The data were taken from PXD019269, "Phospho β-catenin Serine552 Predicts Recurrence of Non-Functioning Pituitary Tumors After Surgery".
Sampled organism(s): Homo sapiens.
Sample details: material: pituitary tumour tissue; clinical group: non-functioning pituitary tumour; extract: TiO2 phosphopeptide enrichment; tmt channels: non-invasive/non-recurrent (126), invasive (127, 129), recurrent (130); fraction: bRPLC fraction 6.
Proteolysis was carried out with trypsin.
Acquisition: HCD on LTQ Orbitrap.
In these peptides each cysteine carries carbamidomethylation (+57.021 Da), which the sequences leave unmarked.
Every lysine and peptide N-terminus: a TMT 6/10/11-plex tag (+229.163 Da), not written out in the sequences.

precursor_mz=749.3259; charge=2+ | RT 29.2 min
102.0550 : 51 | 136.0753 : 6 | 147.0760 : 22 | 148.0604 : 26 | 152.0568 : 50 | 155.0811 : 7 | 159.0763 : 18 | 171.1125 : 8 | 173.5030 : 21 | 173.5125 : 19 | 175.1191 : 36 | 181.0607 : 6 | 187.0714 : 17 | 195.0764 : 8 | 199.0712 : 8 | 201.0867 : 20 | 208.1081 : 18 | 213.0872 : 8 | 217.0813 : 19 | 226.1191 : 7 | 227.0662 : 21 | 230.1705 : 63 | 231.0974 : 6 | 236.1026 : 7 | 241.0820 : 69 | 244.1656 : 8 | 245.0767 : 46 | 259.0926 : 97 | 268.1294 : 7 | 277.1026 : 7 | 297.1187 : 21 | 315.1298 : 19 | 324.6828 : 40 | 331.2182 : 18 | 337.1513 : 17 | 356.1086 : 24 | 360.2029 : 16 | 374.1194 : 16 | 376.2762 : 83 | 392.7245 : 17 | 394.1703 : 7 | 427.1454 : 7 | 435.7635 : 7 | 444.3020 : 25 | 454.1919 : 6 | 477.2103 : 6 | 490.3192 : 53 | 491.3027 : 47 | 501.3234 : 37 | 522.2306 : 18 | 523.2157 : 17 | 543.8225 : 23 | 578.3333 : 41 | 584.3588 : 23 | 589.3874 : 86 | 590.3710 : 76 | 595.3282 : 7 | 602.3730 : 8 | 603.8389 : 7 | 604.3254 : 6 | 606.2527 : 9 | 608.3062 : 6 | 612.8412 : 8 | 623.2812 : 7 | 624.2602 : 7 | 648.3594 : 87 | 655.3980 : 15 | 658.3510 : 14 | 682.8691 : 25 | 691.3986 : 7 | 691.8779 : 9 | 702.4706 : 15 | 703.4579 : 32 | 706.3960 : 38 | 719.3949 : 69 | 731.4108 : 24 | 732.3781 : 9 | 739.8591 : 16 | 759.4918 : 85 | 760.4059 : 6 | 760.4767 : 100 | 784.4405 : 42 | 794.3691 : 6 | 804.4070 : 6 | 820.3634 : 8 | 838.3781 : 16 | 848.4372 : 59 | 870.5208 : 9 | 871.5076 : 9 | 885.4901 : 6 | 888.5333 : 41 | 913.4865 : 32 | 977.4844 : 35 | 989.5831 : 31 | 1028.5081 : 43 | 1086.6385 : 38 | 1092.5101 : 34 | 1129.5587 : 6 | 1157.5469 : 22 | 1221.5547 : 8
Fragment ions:
m/z 259.09: y2-18
m/z 648.36: b4
m/z 719.39: b5
m/z 230.17: whole tag
m/z 848.44: b6
m/z 102.06: Imm-E
m/z 1028.51: b8-64
m/z 784.44: b6-64
m/z 501.32: b3
m/z 977.48: b7
m/z 1092.51: b8
m/z 913.49: b7-64
m/z 148.06: y1
m/z 444.30: b2
m/z 584.36: b4-64
m/z 1157.55: b9-64
m/z 331.22: b1
m/z 655.40: b5-64
m/z 1221.55: b9
m/z 277.10: y2
m/z 691.40: a5
Call: TLGM[+15.9949]AEEDEEE - 99%
Modified residues: oxidation on M4
Calculated mass: 1496.6391 Da
Explained intensity: 32%
Bonds covered: 10 of 10
From protein: Metaxin-1 (MTX1, Q13505)